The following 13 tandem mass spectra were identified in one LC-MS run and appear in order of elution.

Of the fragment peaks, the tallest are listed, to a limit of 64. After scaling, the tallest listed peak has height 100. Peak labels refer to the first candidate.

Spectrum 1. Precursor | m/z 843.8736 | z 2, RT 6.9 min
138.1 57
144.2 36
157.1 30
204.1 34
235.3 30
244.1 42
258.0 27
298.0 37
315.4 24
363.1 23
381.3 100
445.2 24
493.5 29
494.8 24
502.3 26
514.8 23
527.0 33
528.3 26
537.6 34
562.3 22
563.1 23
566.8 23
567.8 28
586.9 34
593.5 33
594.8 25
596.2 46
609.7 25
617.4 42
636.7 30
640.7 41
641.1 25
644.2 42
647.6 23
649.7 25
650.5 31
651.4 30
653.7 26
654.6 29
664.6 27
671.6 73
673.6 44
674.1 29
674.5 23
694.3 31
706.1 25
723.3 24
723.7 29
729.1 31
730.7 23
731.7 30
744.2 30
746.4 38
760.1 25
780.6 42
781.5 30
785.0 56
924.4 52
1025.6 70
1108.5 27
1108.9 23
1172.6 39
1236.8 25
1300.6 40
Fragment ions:
b3-H2O+: 298.0
y3+: 381.3
y12++: 586.9
b7-H2O+: 644.2
y7+: 723.7
y16++: 744.2
y8+: 780.6
y10+: 924.4
y11+: 1025.6
y12+: 1172.6
y14+: 1300.6
Best match: EADAGAM[+15.9949]TGSGGPTSPHK
How sure: 90%
Other contenders: none in contention
From protein: Heterogeneous nuclear ribonucleoprotein K isoform X1 (LOC409007, A0A7M7GSW6)

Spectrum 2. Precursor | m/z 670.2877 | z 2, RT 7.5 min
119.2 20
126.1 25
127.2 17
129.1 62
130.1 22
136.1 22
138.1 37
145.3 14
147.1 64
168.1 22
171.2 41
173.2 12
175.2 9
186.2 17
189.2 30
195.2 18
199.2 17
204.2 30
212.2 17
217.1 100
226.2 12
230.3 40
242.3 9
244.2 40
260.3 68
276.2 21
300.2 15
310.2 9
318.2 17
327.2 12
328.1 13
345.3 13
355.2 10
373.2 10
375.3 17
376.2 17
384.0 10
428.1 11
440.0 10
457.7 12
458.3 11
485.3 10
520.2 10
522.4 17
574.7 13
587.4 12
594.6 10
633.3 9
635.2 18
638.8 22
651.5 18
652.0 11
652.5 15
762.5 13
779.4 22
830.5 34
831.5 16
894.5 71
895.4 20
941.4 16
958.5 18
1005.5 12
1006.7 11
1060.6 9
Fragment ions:
y1-H2O+: 129.1
y1+: 147.1
a2+: 189.2
b2-H2O+: 199.2
b2+: 217.1
y2-H2O+: 242.3
y2+: 260.3
b3-H2O+: 300.2
b3+: 318.2
y3+: 375.3
y4+: 522.4
y5-H2O+: 633.3
y6+: 779.4
y7+: 894.5
y7+ iso1: 895.4
Best match: TDTQDQEM[+15.9949]DIK
How sure: 99%
Other contenders: none in contention
From protein: Uncharacterized protein LOC725061 (LOC725061, A0A7M7LKI9)

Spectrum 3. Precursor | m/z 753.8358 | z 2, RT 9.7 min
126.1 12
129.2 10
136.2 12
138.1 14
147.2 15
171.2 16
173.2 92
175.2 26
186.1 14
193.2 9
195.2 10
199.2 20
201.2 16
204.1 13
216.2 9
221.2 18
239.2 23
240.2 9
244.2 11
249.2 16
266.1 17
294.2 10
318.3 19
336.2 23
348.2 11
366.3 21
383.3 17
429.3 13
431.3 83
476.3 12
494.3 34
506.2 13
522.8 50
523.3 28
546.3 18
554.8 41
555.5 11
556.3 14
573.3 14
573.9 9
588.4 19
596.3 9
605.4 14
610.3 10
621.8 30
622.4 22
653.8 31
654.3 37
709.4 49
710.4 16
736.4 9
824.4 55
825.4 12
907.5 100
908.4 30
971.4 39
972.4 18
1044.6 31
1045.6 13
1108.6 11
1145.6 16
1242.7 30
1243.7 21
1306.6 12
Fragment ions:
Y immonium: 136.2
a2+: 173.2
y1+: 175.2
b2+: 201.2
y4+: 431.3
y5+: 546.3
y9++: 554.8
y10++: 605.4
y11++: 653.8
y6+: 709.4
y7+: 824.4
y7+ iso1: 825.4
y8+: 971.4
y8+ iso1: 972.4
y9+: 1108.6
y11+: 1306.6
Best match: SIPTHM[+15.9949]DYDGQAR
How sure: 99%
Other contenders: none in contention
From protein: Signal peptidase complex subunit 1 (102656491, A0A7M7H5I3)

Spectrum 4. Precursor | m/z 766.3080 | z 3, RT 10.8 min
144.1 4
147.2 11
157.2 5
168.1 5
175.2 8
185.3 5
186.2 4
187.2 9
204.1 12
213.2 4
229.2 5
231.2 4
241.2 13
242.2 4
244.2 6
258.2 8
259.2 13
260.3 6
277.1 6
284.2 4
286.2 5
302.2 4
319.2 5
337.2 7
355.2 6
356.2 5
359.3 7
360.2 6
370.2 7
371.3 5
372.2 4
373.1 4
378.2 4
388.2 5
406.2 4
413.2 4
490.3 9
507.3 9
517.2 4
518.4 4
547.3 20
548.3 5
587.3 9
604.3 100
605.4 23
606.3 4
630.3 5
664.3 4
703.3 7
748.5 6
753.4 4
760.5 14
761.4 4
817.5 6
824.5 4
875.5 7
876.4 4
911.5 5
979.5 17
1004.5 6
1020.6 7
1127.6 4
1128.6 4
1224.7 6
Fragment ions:
y1-H2O+: 157.2
y1+: 175.2
b2+: 229.2
a3+: 258.2
b3+: 286.2
y3-NH3+: 302.2
y3+: 319.2
y5+: 490.3
y6+: 547.3
y6+ iso1: 548.3
y7-NH3+: 587.3
y7+: 604.3
y7+ iso1: 605.4
b7+: 630.3
y9+: 760.5
y9+ iso1: 761.4
y10+: 875.5
y10+ iso1: 876.4
y11+: 1004.5
Best match: LDGGGTEM[+15.9949]EEEEEDGVGGGNSGR
How sure: 99%
Other contenders: none in contention
From protein: Uncharacterized protein LOC409665 isoform X1 (LOC409665, A0A7M7MUX1)

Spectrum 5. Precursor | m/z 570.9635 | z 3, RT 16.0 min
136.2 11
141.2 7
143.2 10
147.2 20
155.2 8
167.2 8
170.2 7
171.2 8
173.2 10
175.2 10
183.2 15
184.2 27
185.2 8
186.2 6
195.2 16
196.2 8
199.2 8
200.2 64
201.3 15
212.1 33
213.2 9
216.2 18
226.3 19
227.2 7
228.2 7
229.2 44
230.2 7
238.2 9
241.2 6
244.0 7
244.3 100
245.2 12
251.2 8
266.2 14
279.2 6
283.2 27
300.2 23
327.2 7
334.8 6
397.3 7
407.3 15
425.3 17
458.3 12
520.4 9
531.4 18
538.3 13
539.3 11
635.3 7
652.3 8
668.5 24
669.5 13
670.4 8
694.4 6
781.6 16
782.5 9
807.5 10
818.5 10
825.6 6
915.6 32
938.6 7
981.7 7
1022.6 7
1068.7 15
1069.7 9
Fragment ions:
y1+: 147.2
b2-NH3+: 212.1
y2-H2O+: 226.3
b2+: 229.2
y2+: 244.3
b3-NH3+: 283.2
b3+: 300.2
y6++: 334.8
y5+: 531.4
y6+: 668.5
y6+ iso1: 669.5
y7+: 781.6
y7+ iso1: 782.5
y9+: 981.7
y10+: 1068.7
y10+ iso1: 1069.7
Best match: NNAQSQSSIIHSSIPK
How sure: 99%
Other contenders: none in contention

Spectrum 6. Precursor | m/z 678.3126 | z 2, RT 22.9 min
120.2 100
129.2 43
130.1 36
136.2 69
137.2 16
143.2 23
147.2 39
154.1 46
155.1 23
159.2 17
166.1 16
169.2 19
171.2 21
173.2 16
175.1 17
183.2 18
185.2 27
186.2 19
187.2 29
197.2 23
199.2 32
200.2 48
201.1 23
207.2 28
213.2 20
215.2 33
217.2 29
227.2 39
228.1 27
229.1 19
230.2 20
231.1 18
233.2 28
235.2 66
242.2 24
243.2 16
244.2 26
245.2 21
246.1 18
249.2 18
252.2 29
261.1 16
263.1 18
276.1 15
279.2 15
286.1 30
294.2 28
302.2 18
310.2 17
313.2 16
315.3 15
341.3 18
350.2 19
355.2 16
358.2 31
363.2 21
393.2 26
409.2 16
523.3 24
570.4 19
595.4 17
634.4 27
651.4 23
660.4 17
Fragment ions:
F immonium: 120.2
y1-H2O+: 129.2
y1+: 147.2
a2+: 207.2
b2-H2O+: 217.2
b2+: 235.2
y2+: 294.2
b3+: 350.2
y3+: 409.2
y4+: 523.3
y5+: 651.4
Best match: SM[+15.9949]DELIQNDFK
How sure: 99%
Other contenders: none in contention
From protein: Cysteine proteinase CG12163 isoform X1 (408851, A0A7M7GV42)

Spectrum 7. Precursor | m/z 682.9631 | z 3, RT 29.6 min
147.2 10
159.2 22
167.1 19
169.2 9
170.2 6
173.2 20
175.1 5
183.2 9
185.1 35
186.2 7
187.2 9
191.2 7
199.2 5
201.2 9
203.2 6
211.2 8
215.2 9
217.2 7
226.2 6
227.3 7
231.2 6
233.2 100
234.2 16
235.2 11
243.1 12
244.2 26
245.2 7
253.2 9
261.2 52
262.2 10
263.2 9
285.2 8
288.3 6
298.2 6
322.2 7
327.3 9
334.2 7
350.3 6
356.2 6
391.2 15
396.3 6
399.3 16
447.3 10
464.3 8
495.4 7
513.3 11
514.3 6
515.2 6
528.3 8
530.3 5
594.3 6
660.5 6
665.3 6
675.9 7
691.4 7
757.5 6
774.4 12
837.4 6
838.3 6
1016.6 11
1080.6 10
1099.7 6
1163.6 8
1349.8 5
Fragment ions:
y1+: 147.2
W immonium: 159.2
y2-H2O+: 226.2
y2-NH3+: 227.3
a2+: 233.2
b2-H2O+: 243.1
y2+: 244.2
b2+: 261.2
b3-H2O+: 356.2
y3+: 391.2
y4+: 528.3
y5+: 691.4
y13++: 837.4
y9+: 1080.6
Best match: EMLPYWM[+15.9949]SSSQYHM[+15.9949]PK
How sure: 99%
Other contenders: none in contention
From protein: Hexamerin 70c (Hex70c, A0A8U1C2Y4)

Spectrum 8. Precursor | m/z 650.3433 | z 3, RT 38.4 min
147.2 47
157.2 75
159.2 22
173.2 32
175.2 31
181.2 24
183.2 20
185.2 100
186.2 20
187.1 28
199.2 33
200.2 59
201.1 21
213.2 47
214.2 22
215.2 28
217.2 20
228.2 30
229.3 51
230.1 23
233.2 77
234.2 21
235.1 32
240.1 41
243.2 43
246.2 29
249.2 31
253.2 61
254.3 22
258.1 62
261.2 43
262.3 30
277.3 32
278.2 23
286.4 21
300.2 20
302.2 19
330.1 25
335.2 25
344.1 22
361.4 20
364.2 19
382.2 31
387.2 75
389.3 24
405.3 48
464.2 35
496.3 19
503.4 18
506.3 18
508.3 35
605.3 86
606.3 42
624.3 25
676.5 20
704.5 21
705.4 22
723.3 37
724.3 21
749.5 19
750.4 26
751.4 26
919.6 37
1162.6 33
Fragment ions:
y1-H2O+: 157.2
y1+: 175.2
y3++: 181.2
a2+: 185.2
b2+: 213.2
y3+: 361.4
y4+: 508.3
y5+: 605.3
y5+ iso1: 606.3
y6+: 704.5
y8+: 919.6
Best match: IVLTGGVENM[+15.9949]SQVPFSVR
How sure: 90%
Other contenders: none in contention
From protein: 3-ketoacyl-CoA thiolase, mitochondrial (408291, A0A7M7R2I6)

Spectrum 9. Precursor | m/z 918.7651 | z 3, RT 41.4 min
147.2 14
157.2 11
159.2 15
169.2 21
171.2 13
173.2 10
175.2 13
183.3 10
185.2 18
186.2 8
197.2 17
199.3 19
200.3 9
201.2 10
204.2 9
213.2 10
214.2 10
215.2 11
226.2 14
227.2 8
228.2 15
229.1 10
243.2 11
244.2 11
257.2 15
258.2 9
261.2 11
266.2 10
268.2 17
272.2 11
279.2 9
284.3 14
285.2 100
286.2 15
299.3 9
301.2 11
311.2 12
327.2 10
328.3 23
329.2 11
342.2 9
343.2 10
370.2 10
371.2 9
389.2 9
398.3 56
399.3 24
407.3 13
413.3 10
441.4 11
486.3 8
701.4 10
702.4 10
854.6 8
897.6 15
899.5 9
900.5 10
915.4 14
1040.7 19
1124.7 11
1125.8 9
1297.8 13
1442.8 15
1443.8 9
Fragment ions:
y1+: 147.2
y3++: 204.2
a2+: 257.2
b2+: 285.2
b3+: 398.3
y3+: 407.3
y7+: 899.5
y12+: 1442.8
y12+ iso1: 1443.8
Best match: FHIPVSDSADQDPVEAFHQQVMEK
How sure: 90%
Other contenders: none in contention
From protein: FACT complex subunit SSRP1 (726058, A0A7M7FYU6)

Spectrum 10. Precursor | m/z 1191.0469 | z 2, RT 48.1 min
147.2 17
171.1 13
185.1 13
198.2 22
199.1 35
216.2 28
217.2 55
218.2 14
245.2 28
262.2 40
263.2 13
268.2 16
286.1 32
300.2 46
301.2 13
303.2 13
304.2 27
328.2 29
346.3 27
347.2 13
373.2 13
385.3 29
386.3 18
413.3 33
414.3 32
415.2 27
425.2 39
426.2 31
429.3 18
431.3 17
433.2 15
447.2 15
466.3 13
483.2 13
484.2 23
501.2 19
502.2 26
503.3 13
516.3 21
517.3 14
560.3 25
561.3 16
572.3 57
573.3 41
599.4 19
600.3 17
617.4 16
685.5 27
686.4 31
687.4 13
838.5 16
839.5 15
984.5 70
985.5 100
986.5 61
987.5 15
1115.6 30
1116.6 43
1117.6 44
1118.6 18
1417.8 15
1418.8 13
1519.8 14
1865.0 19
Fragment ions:
y1+: 147.2
b2-H2O+: 198.2
b2-NH3+: 199.1
b2+: 216.2
y2-NH3+: 245.2
y2+: 262.2
b3-NH3+: 286.1
b3+: 303.2
y3+: 425.2
b5-H2O+: 501.2
b5-NH3+: 502.2
y4+: 572.3
b6-NH3+: 599.4
y5+: 685.5
y8+: 984.5
y9+: 1115.6
Best match: QSSESPFTTSTIMPSDIFYDK
How sure: 90%
Other contenders: none in contention
From protein: Hexamerin 70c (Hex70c, A0A8U1C2Y4)

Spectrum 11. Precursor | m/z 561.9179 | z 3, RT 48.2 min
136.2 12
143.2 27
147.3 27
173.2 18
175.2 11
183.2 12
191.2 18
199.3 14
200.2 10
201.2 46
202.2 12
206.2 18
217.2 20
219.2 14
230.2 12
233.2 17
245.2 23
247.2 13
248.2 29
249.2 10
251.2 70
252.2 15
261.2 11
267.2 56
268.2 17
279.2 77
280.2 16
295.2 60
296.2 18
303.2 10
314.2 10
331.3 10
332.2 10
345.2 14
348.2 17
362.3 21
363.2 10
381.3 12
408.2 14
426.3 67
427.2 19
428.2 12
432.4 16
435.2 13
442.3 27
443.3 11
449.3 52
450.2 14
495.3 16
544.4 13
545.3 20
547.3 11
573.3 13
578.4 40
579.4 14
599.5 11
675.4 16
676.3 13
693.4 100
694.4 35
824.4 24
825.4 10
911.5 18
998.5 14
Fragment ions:
y1+: 147.3
y2-H2O+: 230.2
y2+: 248.2
a2+: 251.2
b2+: 279.2
y3-NH3+: 345.2
y3+: 362.3
b3-H2O+: 408.2
b3+: 426.3
b3+ iso1: 427.2
y4+: 449.3
y4+ iso1: 450.2
b4+: 573.3
y5+: 578.4
y5+ iso1: 579.4
y6-H2O+: 675.4
y6+: 693.4
y6+ iso1: 694.4
y7+: 824.4
y7+ iso1: 825.4
y8+: 911.5
y9+: 998.5
Best match: MFFFLSSMDESNTK
How sure: 99%
Other contenders: none in contention
From protein: Hexamerin 70c (Hex70c, A0A8U1C2Y4)

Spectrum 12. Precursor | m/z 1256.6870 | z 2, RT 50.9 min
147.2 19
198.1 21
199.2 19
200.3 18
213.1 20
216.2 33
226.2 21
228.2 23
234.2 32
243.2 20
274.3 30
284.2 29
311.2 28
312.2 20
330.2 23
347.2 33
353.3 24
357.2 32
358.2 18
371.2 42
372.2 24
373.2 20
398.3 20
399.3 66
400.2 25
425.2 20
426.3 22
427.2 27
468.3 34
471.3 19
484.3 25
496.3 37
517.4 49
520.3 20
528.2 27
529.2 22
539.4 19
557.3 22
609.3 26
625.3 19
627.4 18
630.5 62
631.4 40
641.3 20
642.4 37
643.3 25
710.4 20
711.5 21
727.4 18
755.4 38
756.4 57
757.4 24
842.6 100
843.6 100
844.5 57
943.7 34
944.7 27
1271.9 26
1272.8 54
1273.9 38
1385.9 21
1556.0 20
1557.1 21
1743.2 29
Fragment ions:
y1+: 147.2
b2-H2O+: 198.1
b2+: 216.2
y2+: 234.2
y3-NH3+: 330.2
y3+: 347.2
b4-H2O+: 398.3
b4-NH3+: 399.3
y5+: 517.4
b5-NH3+: 528.2
y12-H2O++: 627.4
y6+: 630.5
b6-H2O+: 641.3
b6-NH3+: 642.4
y7-H2O+: 727.4
b7-NH3+: 755.4
y8+: 842.6
y9+: 943.7
y12+: 1271.9
Best match: QSSLENIWGLISIQTPDLGLLSK
How sure: 90%
Other contenders: none in contention
From protein: Apolipophorins (LOC408961, A0A7M7SQ18)

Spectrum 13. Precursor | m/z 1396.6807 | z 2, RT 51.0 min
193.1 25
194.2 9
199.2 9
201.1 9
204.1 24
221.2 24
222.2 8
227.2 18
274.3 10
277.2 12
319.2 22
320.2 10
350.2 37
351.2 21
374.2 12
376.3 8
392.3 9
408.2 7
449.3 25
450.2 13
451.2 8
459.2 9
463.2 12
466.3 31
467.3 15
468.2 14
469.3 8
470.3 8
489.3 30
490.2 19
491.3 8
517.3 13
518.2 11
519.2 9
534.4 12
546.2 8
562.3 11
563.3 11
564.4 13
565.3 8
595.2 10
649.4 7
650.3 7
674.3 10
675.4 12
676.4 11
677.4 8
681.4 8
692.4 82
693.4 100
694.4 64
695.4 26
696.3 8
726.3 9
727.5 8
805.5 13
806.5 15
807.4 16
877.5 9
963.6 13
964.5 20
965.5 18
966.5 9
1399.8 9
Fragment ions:
a2+: 193.1
y2+: 204.1
b2+: 221.2
y3+: 319.2
b3+: 350.2
b4+: 449.3
y4+: 466.3
a5+: 534.4
b5+: 562.3
y5+: 595.2
y6-H2O+: 674.3
y6-NH3+: 675.4
y6+: 692.4
y7+: 805.5
y9+: 963.6
Best match: GYEVLYLTEAVDEYAISALPEFDGK
How sure: 90%
Other contenders: none in contention
From protein: Heat shock protein 83 (412150, A0A7M7R608)

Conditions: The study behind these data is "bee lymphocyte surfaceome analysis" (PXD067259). Biological source: Apis mellifera. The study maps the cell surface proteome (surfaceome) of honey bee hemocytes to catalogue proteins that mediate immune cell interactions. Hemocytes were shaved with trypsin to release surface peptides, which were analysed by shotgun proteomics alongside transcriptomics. The sample: material: hemocytes; extract: cell-surface tryptic shaving peptides. Protease: trypsin. The instrument in this experiment was Orbitrap Exploris 240; ions were fragmented by HCD. Fragment tolerance: 0.5 m/z.